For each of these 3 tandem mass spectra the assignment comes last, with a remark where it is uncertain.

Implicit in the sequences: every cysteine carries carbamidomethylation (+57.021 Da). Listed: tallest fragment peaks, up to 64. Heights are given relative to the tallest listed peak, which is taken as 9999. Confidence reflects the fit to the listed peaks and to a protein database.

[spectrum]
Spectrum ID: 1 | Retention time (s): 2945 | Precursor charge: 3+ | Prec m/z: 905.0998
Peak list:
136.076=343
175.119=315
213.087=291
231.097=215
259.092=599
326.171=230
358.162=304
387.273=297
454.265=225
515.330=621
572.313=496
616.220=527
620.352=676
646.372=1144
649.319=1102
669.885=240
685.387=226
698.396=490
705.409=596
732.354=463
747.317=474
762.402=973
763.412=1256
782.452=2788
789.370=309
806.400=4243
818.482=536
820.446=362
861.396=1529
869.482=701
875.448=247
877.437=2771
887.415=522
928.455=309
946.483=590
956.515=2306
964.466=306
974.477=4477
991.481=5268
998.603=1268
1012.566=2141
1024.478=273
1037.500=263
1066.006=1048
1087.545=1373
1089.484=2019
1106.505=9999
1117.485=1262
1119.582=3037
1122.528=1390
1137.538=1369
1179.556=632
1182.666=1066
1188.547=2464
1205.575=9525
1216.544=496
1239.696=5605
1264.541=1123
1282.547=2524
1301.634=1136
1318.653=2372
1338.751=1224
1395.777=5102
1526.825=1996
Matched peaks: y1 +R = 175.119 | y3 +LV = 387.273 | y4 +Q = 515.330 | y5 +M = 646.372 | y6 +C = 806.400 | y7 +A = 877.437 | y8 +N = 991.481 | y9 +D = 1106.505 | y10 +V = 1205.575 | y11 +I = 1318.653 | b2 +EE = 259.092 | b6 = 747.317 | b10 = 1282.547 | y6-NH3 = 789.370 | y9-NH3 = 1089.484 | y10-NH3 = 1188.547 | y11-NH3 = 1301.634 | b5-H2O = 616.220 | b10-H2O = 1264.541 | a2 = 231.097 | PD internal = 213.087 | PDI internal = 326.171 | DEL internal = 358.162 | PDIK internal = 454.265 | PDIKYD internal = 732.354 | immonium Y = 136.076
Ranked matches:
1. EEYPDIKYDELIVDNACMQLVR - high, 99%
Elemental formula: C118H185N29O40S2 | Theoretical neutral mass: 2712.2775 Da | Share of listed intensity explained: 50% | Observed mass: 2712.278 Da

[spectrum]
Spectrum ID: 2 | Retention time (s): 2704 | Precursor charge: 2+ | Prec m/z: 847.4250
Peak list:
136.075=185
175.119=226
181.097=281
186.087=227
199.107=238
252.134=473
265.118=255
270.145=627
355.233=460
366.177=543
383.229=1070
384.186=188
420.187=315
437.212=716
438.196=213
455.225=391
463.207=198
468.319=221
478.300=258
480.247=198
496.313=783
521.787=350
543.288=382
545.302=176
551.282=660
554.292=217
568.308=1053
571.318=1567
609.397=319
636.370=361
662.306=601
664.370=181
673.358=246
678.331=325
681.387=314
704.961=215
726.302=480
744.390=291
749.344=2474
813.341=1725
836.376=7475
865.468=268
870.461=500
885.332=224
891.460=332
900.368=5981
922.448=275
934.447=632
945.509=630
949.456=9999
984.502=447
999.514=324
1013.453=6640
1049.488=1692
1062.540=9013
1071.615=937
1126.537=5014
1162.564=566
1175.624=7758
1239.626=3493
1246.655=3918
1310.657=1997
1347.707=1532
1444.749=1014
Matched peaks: y1 +R = 175.119 | y5 = 726.302 | y6 +S = 813.341 | y7 +S = 900.368 | y8 +L = 1013.453 | y9 +L = 1126.537 | y10 +L = 1239.626 | y11 +A = 1310.657 | b2 +AN = 186.087 | b4 +PT = 384.186 | b5 +A = 455.225 | b6 +L = 568.308 | b7 +L = 681.387 | y5-CH4SO = 662.306 | y6-CH4SO = 749.344 | y7-CH4SO = 836.376 | y8-CH4SO = 949.456 | y9-CH4SO = 1062.540 | y10-CH4SO = 1175.624 | y11-CH4SO = 1246.655 | y12-CH4SO = 1347.707 | b4-H2O = 366.177 | b5-H2O = 437.212 | b5-NH3 = 438.196 | b6-NH3 = 551.282 | b7-NH3 = 664.370 | PTA-H2O internal = 252.134 | PTA internal = 270.145 | PTAL internal = 383.229 | PTALL internal = 496.313 | PTALLL internal = 609.397
Ranked matches:
1. ANPTALLLSSCMM(+15.99)LR - low, 60%
2. ANPTALLLSSCM(+15.99)MLR - low, 40%
The doubt is over which residue is modified.
Observed mass: 1692.835 Da

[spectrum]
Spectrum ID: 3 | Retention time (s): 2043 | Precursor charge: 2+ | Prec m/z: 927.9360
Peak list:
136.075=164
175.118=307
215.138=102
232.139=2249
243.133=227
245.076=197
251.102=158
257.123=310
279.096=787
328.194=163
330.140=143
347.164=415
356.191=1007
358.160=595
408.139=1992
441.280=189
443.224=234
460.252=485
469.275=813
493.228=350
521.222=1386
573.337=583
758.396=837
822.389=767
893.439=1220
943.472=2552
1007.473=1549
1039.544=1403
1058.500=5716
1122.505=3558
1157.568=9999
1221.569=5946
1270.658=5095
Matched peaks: y1 +R = 175.118 | y6 = 822.389 | y7 +A = 893.439 | y8 +N = 1007.473 | y9 +D = 1122.505 | y10 +V = 1221.569 | b2 +YD = 279.096 | b3 +E = 408.139 | b4 +L = 521.222 | y6-CH4SO = 758.396 | y8-CH4SO = 943.472 | y9-CH4SO = 1058.500 | y10-CH4SO = 1157.568 | y11-CH4SO = 1270.658 | a2 = 251.102 | a4 = 493.228 | DEL internal = 358.160 | immonium Y = 136.075
Ranked matches:
1. YDELIVDNACM(+15.99)QLVR - high, 99%
Elemental formula: C78H127N21O27S2 | Theoretical neutral mass: 1853.8652 Da | Share of listed intensity explained: 83% | Observed mass: 1853.857 Da

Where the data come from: Material from Polytomella sp. SAG 198.80 was analysed. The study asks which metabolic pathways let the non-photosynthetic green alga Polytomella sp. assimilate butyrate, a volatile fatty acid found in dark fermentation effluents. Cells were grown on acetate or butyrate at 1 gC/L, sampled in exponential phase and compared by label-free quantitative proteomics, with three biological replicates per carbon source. Total cell proteins stacked in 12% SDS-PAGE, in-gel trypsin digestion; nanoLC-MS/MS on Ultimate 3000 RSLCnano with C18 column (80 min gradient) and Q Exactive HF; label-free MS1 quantification. Protein digestion was performed with trypsin. The instrument in this experiment was Q Exactive HF.